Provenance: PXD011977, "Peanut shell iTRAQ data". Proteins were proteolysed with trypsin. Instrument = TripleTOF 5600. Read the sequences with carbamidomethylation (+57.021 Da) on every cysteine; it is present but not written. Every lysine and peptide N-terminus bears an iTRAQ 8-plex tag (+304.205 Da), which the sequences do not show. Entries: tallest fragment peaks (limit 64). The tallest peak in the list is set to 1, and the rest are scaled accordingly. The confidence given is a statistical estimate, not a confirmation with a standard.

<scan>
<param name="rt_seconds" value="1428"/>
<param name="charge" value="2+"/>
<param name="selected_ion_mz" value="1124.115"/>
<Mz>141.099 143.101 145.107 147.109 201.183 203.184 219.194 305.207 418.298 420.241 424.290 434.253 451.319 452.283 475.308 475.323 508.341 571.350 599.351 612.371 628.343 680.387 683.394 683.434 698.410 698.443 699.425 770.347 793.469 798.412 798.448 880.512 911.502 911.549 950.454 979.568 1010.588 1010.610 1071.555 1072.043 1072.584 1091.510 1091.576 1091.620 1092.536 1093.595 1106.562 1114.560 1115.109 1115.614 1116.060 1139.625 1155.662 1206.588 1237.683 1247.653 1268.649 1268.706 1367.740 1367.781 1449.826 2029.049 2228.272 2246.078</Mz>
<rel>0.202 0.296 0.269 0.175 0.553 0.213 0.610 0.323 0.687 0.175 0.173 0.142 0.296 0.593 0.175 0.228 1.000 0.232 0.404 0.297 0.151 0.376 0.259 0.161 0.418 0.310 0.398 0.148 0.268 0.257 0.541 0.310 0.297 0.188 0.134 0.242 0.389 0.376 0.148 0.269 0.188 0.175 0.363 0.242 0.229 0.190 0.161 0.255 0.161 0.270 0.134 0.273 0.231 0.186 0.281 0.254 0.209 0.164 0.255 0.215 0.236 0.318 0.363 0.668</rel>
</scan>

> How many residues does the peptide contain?
Length: 16 residues.

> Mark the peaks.
451.319 -> y1; 508.341 -> y2; 680.387 -> y4; 793.469 -> y5; 880.512 -> y6; 979.568 -> y7; 1449.826 -> y11; 418.298 -> b1; 475.323 -> b2; 612.371 -> b3; 798.448 -> b5; 1010.588 -> b7; 1139.625 -> b8; 1367.740 -> b10; 1091.576 -> y8-NH3; 1115.109 -> precursor-H2O++; 1115.614 -> precursor-NH3++

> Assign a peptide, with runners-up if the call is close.
LGHADLVEEVSLGDGK
Estimated confidence: 90%

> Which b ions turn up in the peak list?
b1, b2, b3, b5, b7, b8 and b10.